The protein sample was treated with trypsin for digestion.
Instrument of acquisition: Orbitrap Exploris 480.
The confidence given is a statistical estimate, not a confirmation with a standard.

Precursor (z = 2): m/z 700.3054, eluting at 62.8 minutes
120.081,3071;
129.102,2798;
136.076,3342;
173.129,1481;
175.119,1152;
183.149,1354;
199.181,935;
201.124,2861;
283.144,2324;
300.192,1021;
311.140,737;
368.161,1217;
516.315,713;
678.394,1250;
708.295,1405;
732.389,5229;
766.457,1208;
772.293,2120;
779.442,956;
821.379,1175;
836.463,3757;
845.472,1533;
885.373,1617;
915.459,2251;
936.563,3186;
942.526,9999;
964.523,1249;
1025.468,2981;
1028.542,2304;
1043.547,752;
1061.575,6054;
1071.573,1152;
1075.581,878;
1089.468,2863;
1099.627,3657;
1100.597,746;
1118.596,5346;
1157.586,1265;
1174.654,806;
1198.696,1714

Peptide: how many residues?
Residues: 11.

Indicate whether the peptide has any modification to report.
Yes; oxidation on M8.

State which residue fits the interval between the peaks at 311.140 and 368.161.
The match is glycine (G): gap 57.021, residue mass 57.021.

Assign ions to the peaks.
175.119: y1
772.293: y6
885.373: y7
1089.468: y9
311.140: b2
368.161: b3
708.295: y6-CH4SO
821.379: y7-CH4SO
1025.468: y9-CH4SO
283.144: a2
120.081: imm F
136.076: imm Y

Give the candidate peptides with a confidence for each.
{"FYGFIYDM[Oxidation]DGR": "very high"}
Looks chimeric with: GAEM[Oxidation]AKPTLLEPISEVEIR/3 at m/z 700.37, with y4 516.315, y6 732.389, y7 845.472, b9 915.459, y8 942.526, b10 1028.542, y9 1071.573, b11 1157.586